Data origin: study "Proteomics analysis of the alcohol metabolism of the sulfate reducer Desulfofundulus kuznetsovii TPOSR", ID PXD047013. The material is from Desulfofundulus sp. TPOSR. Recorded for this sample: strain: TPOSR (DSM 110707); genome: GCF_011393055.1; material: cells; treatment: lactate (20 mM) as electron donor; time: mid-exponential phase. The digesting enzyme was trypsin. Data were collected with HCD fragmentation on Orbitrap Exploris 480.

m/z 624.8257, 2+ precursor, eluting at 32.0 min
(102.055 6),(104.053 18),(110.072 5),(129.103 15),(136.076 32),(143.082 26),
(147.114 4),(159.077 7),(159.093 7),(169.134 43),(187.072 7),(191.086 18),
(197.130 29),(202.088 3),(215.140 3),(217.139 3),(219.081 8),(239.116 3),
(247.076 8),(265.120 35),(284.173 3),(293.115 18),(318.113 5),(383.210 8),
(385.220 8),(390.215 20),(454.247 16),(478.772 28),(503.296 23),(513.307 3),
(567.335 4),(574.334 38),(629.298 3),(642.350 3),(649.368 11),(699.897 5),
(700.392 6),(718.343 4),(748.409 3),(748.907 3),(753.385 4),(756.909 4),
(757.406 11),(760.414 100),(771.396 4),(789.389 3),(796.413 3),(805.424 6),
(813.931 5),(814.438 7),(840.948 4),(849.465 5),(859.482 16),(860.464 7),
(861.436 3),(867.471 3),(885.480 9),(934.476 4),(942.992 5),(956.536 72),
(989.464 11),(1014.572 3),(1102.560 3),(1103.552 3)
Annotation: 102.06: imm E | 136.08: imm Y | 159.08: GT internal | 159.09: imm W | 169.13: PV-CO internal | 197.13: PV internal | 265.12: a2+ | 293.12: b2+ | 383.21: PVW internal | 390.22: y4+ | 454.25: PVWA internal | 478.77: y9++ | 503.30: y5+ | 567.34: PVWAI internal | 574.33: y6+ | 760.41: y7+ | 859.48: y8+ | 956.54: y9+
First choice: YEPVWAIGTGR (99%)
PTMs: none
Formula: C58H85N15O16
Precursor error: +5.6 ppm
Measured neutral mass: 1247.637 Da
Order not shown by the fragments: Y1-E2, G8-R11